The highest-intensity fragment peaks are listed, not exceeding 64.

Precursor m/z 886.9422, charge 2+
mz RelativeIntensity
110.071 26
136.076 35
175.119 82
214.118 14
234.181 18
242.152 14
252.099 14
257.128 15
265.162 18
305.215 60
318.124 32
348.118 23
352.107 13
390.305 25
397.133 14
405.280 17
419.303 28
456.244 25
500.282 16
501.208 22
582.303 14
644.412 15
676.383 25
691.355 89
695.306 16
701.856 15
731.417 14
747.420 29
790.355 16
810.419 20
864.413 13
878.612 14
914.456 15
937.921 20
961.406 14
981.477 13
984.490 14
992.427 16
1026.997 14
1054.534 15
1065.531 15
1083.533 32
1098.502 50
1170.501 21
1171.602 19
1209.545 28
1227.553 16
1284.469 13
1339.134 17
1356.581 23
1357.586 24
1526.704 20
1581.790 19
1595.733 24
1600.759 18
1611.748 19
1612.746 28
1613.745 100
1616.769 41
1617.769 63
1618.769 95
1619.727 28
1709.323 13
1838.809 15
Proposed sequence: [TMTpro]-IEEAYGDVSGLC[Carbamidomethyl]R [90%]
Modified residues: a TMTpro tag on the N-terminus and carbamidomethylation on C12
Chemical formula: C69[13C]7H122N18[15N]2O26S
Error: -2.1 ppm
Share of listed intensity explained: 23%
Bond coverage: 4 of 12
Protein: Plasma membrane calcium-transporting ATPase 3 (ATP2B3, Q16720)
Location: 49-61
Organism: Homo sapiens
Observed mass: 1771.870 Da
Residues whose order the peaks leave open: I1-E3, Y5-D7, V8-C12
Annotated peaks: 136.076 is Y immonium, 175.119 is y1, 305.215 is cleaved tag, 318.124 is y2-NH3, 390.305 is a1, 676.383 is b3, 691.355 is y6, 747.420 is b4

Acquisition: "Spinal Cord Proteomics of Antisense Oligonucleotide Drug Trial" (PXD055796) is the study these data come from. The sample analysed here came from Homo sapiens. Experimental condition: run type: fraction series; material: spinal cord tissue; extract: high-pH reversed-phase peptide fraction; fraction: 54. Protease for the digest: trypsin. Instrument and fragmentation method: Orbitrap Astral, HCD.